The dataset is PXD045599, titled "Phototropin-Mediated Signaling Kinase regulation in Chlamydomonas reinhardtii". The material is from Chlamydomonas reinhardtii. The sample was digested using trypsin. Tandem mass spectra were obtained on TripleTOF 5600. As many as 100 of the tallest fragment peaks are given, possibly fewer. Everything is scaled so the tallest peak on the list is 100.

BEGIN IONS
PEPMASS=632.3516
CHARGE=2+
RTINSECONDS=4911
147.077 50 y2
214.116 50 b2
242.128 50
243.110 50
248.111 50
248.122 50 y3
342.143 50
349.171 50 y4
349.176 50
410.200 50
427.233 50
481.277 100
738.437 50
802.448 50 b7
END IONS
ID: VNQAIYLLTTGA
Certainty: strong, 90%
Alternative assignments: none found
Modified residues: none
Molecular formula: C57H94N14O18
From protein: Small ribosomal subunit protein uS7 domain-containing protein (CHLRE_06g290950v5, A0A2K3DQA6)
Order not fixed by the main ion series: V1-N2, Q3-L7, G11-A12